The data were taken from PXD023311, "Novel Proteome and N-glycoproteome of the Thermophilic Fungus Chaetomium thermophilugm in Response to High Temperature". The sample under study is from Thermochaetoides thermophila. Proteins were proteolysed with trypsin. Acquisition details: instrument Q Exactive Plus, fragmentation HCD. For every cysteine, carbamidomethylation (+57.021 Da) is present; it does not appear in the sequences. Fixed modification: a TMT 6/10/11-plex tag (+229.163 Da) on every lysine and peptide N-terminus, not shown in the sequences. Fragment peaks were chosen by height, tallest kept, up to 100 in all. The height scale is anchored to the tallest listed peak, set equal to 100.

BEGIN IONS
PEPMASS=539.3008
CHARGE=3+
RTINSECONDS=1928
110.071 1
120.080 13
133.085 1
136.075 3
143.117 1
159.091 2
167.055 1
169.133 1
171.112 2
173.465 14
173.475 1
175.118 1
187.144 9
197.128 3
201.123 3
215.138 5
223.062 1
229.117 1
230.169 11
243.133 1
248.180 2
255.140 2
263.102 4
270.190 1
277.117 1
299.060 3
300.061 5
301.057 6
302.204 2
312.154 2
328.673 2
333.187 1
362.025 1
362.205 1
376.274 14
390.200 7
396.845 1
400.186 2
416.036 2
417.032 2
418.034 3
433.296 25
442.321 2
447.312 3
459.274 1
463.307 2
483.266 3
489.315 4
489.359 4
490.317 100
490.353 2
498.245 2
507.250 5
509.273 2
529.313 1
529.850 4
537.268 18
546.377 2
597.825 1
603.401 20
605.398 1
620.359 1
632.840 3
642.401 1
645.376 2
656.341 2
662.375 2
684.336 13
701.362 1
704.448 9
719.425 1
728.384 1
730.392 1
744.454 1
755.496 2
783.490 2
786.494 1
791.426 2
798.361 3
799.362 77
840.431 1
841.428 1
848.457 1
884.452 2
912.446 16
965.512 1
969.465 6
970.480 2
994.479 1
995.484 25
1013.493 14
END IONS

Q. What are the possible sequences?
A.
- CFFDITIGGK: 99%

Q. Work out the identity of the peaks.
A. 120.08 is imm. F; 143.12 is int. IG-CO; 171.11 is int. IG; 187.14 is int. IT-CO; 197.13 is int. IT-H2O; 201.12 is int. DI-CO; 215.14 is int. IT; 229.12 is int. DI; 230.17 is intact tag; 263.10 is int. FD; 302.20 is y4^2; 362.21 is a1; 376.27 is y1; 390.20 is b1; 433.30 is y2; 490.32 is y3; 509.27 is a2; 537.27 is b2; 603.40 is y4; 656.34 is a3; 684.34 is b3; 704.45 is y5; 799.36 is b4; 884.45 is a5; 912.45 is b5; 995.48 is b6-H2O; 1013.49 is b6

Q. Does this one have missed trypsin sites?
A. Missed cleavages: none.

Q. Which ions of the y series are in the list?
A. y1, y2, y3, y4 and y5.

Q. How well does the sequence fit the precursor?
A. -2.5 ppm, based on a calculated m/z of 539.3021.

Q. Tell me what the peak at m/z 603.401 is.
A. The ion y4 accounts for m/z 603.401: the last 4 residues (IGGK), charge 1+.